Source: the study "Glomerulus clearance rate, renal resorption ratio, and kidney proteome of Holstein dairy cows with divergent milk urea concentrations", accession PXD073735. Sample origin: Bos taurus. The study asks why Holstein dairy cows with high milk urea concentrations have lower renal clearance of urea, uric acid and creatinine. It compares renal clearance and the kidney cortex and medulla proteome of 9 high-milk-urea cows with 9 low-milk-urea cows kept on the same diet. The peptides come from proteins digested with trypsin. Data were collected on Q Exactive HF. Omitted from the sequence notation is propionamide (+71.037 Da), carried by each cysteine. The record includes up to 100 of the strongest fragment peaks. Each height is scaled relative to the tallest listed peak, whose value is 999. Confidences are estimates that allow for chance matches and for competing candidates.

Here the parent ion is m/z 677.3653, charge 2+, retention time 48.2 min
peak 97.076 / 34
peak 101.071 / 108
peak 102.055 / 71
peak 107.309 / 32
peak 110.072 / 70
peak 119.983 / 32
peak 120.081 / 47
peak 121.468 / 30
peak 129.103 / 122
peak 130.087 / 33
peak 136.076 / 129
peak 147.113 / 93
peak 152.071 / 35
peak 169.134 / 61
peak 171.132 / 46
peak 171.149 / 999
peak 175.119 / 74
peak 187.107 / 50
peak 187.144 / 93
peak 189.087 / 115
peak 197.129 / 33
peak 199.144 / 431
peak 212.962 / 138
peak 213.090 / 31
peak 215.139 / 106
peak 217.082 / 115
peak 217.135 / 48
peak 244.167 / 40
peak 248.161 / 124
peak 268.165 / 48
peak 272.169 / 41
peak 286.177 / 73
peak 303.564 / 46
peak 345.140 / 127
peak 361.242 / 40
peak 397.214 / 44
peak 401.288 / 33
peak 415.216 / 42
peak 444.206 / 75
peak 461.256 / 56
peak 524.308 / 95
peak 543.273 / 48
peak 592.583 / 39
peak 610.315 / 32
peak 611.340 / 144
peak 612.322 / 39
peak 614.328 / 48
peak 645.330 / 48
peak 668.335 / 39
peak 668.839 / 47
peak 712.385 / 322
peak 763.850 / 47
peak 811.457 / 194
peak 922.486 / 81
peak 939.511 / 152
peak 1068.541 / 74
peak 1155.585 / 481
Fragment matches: Q immonium = 101.071, E immonium = 102.055, y1-H2O = 129.103, y1-NH3 = 130.087, Y immonium = 136.076, y1 = 147.113, a2 = 171.149, int(VS) = 187.107, int(LT-CO) = 187.144, int(TS) = 189.087, int(LT-H2O) = 197.129, b2 = 199.144, int(LT) = 215.139, int(SE) = 217.082, y2 = 248.161, b3-H2O = 268.165, b3 = 286.177, int(SEQ) = 345.140, y3 = 361.242, b4-H2O = 397.214, b4 = 415.216, int(VSEQ) = 444.206, y8-H2O^2+ = 461.256, y4 = 524.308, b5 = 543.273, y5 = 611.340, y6 = 712.385, y7 = 811.457, y8-NH3 = 922.486, y8 = 939.511, y9 = 1068.541, y10 = 1155.585
ID: VVSEQVTSYLTK (0.99)
Modifications: none; Theoretical neutral mass: 1352.7187 Da; Precursor error: -2.0 ppm; Explained intensity: 80%; Cleavages seen: 10 of 11; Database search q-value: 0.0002; Protein match: Cytosolic non-specific dipeptidase (CNDP2, Q3ZC84); Location: 352-363; Protein's organism: Bos taurus; Residues whose order the peaks leave open: none